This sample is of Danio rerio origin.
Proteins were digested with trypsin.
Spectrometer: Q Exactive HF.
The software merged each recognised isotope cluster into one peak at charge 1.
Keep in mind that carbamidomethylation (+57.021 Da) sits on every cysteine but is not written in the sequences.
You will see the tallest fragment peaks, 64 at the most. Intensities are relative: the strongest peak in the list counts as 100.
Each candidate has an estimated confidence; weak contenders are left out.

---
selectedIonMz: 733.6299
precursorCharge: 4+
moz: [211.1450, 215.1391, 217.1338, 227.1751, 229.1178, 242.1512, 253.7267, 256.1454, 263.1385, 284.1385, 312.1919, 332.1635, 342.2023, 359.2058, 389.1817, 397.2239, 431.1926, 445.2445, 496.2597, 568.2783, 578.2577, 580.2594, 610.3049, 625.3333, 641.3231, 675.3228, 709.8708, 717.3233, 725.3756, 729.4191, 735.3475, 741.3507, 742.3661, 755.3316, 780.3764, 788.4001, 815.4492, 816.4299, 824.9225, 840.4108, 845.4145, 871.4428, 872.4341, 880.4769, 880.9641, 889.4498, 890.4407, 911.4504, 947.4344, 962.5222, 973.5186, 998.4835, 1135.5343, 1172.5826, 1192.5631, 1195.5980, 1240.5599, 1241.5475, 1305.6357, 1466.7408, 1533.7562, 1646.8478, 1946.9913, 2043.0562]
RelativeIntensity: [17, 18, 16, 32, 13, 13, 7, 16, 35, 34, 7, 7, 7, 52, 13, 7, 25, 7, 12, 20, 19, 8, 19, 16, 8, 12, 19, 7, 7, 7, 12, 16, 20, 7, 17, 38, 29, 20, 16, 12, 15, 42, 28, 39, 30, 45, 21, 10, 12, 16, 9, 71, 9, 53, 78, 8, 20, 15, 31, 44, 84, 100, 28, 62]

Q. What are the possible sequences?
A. FPGFEPLTPWILDLLGHSAVMNHPSR
How sure: firm

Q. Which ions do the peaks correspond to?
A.
  359.2058 y3
  496.2597 y4
  610.3049 y5
  741.3507 y6
  840.4108 y7
  911.4504 y8
  998.4835 y9
  1135.5343 y10
  568.2783 y10++
  1192.5631 y11
  1305.6357 y12
  709.8708 y13++
  1533.7562 y14
  1646.8478 y15
  880.4769 y16++
  973.5186 y17++
  2043.0562 y18
  578.2577 b5
  675.3228 b6
  788.4001 b7
  889.4498 b8
  1172.5826 b10
  284.1385 b3-H2O
  871.4428 b8-H2O
  217.1338 a2
  211.1450 internal PL
  215.1391 internal LT
  227.1751 internal IL
  229.1178 internal LD
  312.1919 internal PLT
  342.2023 internal ILD
  397.2239 internal PWI
  431.1926 internal PGFE
  625.3333 internal PWILD